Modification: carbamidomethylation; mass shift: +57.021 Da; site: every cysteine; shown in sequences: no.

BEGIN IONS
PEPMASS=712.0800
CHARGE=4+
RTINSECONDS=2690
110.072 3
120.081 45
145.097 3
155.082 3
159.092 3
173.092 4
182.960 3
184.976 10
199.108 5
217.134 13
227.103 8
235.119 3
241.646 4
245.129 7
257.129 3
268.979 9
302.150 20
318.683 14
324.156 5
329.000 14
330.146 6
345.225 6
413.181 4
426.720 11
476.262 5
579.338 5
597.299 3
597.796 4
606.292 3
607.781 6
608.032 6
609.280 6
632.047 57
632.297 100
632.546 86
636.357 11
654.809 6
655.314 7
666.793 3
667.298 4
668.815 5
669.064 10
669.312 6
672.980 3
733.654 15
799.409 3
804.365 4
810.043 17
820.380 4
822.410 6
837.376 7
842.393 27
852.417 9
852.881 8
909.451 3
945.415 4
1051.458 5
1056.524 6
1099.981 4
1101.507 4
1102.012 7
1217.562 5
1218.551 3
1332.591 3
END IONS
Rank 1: ATFPPEWAQ[Deamidated]LPHHDSYDSEGPHGLR
ID confidence: 0.50
Not ruled out: ATFPPEWAQLPHHDSYDSEGPHGLR selected as M+1 (prob. 0.35)
Source protein: Gamma-glutamylaminecyclotransferase (GGACT, Q9BVM4) | Observed mass: 2844.291 Da
Peak identities, assuming the first: 110.072 imm. H; 120.081 imm. F; 145.097 a2; 155.082 b2-H2O; 159.092 imm. W; 173.092 b2; 241.646 y4++; 302.150 b3-H2O; 318.683 y6++; 324.156 PPE internal; 345.225 y3; 413.181 PEW internal; 426.720 y8++; 579.338 y5; 606.292 y16+++; 609.280 y11++; 632.297 y22++++; 632.546 y22++++ isotope; 636.357 y6; 666.793 y12++; 667.298 y12++ isotope; 672.980 y18+++; 1102.012 y19++; 1217.562 y11; 1332.591 y12

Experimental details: Source species: Homo sapiens. Proteolysis: trypsin. MS2 fragmentation method: HCD.